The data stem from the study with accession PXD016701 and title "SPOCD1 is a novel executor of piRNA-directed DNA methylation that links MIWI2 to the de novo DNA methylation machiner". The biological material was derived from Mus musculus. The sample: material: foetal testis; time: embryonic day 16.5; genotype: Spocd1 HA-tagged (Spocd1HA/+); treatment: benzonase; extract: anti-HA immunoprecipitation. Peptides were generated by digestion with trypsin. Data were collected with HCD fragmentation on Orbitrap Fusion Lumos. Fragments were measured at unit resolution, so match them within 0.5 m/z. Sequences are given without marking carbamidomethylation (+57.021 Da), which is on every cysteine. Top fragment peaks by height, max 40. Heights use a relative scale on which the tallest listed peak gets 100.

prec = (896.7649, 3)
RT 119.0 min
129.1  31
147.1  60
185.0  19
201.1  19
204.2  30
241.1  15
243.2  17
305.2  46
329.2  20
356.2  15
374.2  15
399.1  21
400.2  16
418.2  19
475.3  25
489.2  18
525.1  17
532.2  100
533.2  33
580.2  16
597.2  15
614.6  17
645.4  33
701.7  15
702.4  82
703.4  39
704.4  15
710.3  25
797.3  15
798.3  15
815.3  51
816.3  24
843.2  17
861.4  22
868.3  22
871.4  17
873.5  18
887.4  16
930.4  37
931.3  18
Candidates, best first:
1) QGPSSGTLSAQLEEDEEDLGIGGLTGK, 90%
Formula: C111H182N30O47
Precursor mass error: -1.7 ppm
Bonds covered: 9 of 26
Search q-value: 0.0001
From protein: Gamma-tubulin complex component 4 (Tubgcp4, Q9D4F8)
Organism: Mus musculus
Explained peaks:
m/z 532.2: y6
m/z 702.4: y8
m/z 147.1: y1
m/z 815.3: b16++ or b9
m/z 305.2: y3
m/z 703.4: y8 iso1
m/z 930.4: y10
m/z 533.2: y6 iso1
m/z 645.4: y7
m/z 129.1: y1-H2O
m/z 204.2: y2
m/z 710.3: b8-H2O
m/z 475.3: y5
m/z 868.3: b10-H2O
m/z 418.2: y4
m/z 931.3: y10 iso1
m/z 797.3: b9-H2O
m/z 597.2: b7-H2O